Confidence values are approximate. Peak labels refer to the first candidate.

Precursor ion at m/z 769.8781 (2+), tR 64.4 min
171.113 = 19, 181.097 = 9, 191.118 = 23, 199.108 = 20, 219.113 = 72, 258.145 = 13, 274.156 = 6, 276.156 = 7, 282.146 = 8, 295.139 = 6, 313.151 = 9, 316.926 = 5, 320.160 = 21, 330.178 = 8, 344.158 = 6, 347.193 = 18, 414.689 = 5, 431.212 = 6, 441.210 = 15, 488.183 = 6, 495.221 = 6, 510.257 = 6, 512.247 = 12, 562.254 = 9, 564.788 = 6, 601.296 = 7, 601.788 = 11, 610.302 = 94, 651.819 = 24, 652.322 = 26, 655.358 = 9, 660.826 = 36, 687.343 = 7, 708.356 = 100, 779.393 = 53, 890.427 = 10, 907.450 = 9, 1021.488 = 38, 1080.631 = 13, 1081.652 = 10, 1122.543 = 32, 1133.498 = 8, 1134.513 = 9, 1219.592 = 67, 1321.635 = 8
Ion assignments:
- 708.356: y_6
- 610.302: y_11^2
- 219.113: b_2
- 1219.592: y_11
- 779.393: y_7
- 1021.488: y_9
- 660.826: y_12^2
- 1122.543: y_10
- 652.322: y_12-18^2 M+1
- 651.819: y_12-18^2
- 191.118: a_2
- 320.160: b_3
- 199.108: TP internal
- 171.113: TP-28 internal
- 347.193: y_3
- 441.210: PTNQ internal
- 258.145: y_2-18
- 512.247: PTNQA internal
- 601.788: y_11-17^2
- 890.427: y_8-17
- 313.151: PTN internal
- 907.450: y_8
- 181.097: TP-18 internal
- 562.254: PTYAE internal
- 601.296: y_11-18^2
- 687.343: y_13-18^2
- 276.156: y_2
- 344.158: TNQ internal
- 295.139: PTN-18 internal
- 510.257: y_4
Match: FATPTNQAPTYAEK, very high, 99%
Modified residues: none
Chemical formula: C69H103N17O23
Calculated monoisotopic mass: 1537.7413 Da
Share of listed intensity explained: 87%
Bonds covered: 10 of 13
Observed mass: 1537.742 Da
Residues whose order the peaks leave open: F1-A2, P9-T10, E13-K14

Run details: Species: Aquifex aeolicus. The digestion used trypsin. Instrument: Q Exactive, HCD.